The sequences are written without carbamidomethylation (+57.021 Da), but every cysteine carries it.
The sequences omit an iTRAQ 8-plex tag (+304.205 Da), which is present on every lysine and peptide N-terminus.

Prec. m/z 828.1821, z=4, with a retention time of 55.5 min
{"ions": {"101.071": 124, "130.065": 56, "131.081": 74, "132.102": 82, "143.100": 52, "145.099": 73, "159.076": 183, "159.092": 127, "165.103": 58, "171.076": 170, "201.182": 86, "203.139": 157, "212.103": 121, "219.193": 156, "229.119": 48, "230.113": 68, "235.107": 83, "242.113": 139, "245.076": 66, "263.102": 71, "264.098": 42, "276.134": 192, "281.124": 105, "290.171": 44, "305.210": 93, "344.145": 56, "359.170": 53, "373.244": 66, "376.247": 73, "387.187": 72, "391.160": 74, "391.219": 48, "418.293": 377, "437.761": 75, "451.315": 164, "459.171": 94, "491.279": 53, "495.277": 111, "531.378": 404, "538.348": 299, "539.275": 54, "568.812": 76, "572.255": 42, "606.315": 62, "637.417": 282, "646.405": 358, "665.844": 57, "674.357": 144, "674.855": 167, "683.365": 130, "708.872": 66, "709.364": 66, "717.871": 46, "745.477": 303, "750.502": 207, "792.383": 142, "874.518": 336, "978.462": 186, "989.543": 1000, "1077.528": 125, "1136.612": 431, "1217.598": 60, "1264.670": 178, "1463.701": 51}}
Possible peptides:
1. ANDWWVGTIDLAANEEADANVIVSK | 60%
Interpreted peaks:
159.092: imm W
305.210: cleaved tag
376.247: b1
451.315: y1
538.348: y2
637.417: y3
750.502: y4
1217.598: b8-NH3

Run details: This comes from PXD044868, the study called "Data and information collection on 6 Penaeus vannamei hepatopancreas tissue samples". The sample derives from Penaeus vannamei. Conditions of this sample: material: hepatopancreas; treatment: white spot syndrome virus infection; time: 12 h post infection. Proteins were subjected to digestion with trypsin. Instrument = Q Exactive HF.